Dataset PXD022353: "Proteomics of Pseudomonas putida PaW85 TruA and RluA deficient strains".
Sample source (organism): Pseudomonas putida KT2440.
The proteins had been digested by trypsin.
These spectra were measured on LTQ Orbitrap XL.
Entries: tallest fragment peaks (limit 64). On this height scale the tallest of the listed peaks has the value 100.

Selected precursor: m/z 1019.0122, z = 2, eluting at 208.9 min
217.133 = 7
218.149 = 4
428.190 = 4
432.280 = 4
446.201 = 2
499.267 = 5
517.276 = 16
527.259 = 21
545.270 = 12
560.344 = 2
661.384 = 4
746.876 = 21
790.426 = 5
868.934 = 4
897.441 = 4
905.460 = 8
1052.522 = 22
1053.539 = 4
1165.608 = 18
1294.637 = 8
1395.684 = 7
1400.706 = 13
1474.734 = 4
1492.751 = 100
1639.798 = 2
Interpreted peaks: 218.149 y2 | 432.280 y4 | 517.276 a6 | 527.259 b6-H2O | 545.270 b6 | 560.344 y6 | 661.384 y7 | 746.876 y14²⁺ | 790.426 y8 | 868.934 y16²⁺ | 897.441 y17²⁺ | 905.460 y9 | 1052.522 y10 | 1165.608 y11 | 1294.637 y12 | 1395.684 y13 | 1474.734 y14-H2O | 1492.751 y14 | 1639.798 y15
Putative IDs:
1) VGSGPFPTELFDETGATLAK, 0.99
Monoisotopic mass: 2036.0102 Da
Precursor error: -0.2 ppm
Explained intensity: 88%
Bonds covered: 14 of 19
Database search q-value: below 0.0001
Protein: Adenylosuccinate synthetase (purA, Q88DD8)
Residues: 274-293
Species: Pseudomonas putida
Measured neutral mass: 2036.010 Da
Order not fixed by the main ion series: V1-S3, G15-A16, T17-L18, A19-K20